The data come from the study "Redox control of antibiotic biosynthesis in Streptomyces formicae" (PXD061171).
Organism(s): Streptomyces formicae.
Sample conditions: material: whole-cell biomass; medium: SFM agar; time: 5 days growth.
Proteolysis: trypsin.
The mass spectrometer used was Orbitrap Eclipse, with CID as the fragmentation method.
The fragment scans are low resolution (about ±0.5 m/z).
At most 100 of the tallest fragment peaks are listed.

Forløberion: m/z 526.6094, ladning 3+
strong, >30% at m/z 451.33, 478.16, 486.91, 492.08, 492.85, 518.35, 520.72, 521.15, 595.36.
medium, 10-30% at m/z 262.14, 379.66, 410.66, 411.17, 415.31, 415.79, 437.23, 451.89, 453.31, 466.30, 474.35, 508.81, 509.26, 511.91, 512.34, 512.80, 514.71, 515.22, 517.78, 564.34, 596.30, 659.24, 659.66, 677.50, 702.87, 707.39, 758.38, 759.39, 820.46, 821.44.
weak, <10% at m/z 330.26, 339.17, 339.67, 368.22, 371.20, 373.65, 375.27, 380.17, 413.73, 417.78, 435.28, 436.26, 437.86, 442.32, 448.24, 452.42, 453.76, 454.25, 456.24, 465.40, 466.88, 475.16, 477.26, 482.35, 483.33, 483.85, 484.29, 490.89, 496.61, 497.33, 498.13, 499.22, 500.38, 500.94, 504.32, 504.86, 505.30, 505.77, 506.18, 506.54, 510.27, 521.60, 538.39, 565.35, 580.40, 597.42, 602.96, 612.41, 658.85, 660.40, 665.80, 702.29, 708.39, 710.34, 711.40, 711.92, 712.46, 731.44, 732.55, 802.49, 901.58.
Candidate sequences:
* [TMTpro]-DTGELYGYLSR [99%]
Monoisotopic mass: 1576.8058 Da; Explained intensity: 18%; Backbone bonds with an ion: 6 of 10; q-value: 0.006; From protein: Transcriptional regulator, AsnC family (KY5_6908, A0A291QK93); Residues: 288-298; Taxon: Streptomyces formicae; Measured neutral mass: 1576.806 Da
Matched peaks: y2 262.14 | y3 375.27 | y4 538.39 | y5 595.36 | y6 758.38 | y6++ 379.66 | y7++ 436.26 | b4 707.39 | b5 820.46 | b5++ 410.66 | b7-H2O++ 511.91 | y5 isotope 596.30 | b4 isotope 708.39 | y6 isotope 759.39 | b5 isotope 821.44